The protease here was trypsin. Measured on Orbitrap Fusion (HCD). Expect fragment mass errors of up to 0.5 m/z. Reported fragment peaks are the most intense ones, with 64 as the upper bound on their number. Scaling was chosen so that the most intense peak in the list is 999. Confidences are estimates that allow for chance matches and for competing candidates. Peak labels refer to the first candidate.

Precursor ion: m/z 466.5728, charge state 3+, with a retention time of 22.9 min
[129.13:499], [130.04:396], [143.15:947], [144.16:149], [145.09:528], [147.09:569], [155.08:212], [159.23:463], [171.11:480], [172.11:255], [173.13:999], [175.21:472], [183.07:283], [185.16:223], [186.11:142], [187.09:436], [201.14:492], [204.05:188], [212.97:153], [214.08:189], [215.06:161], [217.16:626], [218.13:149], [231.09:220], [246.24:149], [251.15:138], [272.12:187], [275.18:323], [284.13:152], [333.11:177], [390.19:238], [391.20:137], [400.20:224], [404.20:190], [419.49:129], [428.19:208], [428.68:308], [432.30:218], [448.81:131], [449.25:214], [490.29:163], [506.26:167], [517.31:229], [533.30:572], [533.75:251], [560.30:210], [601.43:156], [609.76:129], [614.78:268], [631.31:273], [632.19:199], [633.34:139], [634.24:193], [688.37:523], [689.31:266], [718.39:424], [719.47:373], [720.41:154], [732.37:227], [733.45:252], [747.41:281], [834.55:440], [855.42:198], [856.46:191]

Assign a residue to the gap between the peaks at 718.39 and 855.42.
The separation is 137.03, consistent with histidine (H) at residue mass 137.06.

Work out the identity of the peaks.
mz,ion
145.09,b2
175.21,y1
204.05,a3
214.08,b3-H2O
333.11,b4
390.19,y3
428.68,y8^2
533.30,y10^2
560.30,y5
631.31,y6
718.39,y7
855.42,y8

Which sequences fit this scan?
* SGSTPLHSAAVTNR (99%)

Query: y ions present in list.
y1, y3, y5, y6, y7, y8 and y10.

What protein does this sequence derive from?
Uncharacterized protein (AB1Y20_003340, A0AB34JDD2), residues 107 to 120.

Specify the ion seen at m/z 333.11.
The annotation at m/z 333.11 is b4, which stands for the first 4 residues (SGST), charge 1+.